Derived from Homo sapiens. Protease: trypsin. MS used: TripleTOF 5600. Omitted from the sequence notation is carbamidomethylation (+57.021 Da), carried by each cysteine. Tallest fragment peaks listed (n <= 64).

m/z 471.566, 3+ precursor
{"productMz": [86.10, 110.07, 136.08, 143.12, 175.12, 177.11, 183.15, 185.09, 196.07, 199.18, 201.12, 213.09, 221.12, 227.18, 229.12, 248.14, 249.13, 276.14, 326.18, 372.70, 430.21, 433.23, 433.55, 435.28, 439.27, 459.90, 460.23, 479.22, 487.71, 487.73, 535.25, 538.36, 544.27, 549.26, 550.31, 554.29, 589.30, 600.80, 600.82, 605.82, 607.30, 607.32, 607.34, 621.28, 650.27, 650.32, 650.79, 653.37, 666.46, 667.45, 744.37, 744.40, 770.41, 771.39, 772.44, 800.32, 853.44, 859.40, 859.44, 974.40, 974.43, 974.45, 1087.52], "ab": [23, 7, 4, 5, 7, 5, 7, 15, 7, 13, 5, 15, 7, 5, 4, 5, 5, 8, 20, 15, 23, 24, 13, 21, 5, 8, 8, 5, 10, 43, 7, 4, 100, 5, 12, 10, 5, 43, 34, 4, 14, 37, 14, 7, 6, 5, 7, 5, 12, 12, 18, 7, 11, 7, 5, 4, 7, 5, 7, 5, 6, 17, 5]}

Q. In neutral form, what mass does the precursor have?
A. 1411.676 Da = 3 × (m/z − 1.00728).

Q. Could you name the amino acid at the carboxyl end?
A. R = arginine.

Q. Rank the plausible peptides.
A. DPLLDDHGDFIR
Posterior probability: 0.99
Other possibilities: none

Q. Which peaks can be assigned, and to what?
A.
  175.12 y1
  435.28 y3
  550.31 y4
  607.32 y5
  744.37 y6
  372.70 y6++
  859.40 y7
  430.21 y7++
  974.43 y8
  487.73 y8++
  1087.52 y9
  544.27 y9++
  600.80 y10++
  433.23 y11+++
  213.09 b2
  326.18 b3
  554.29 b5
  479.22 y8-NH3++
  535.25 y9-H2O++
  185.09 a2
  86.10 L/I immonium
  110.07 H immonium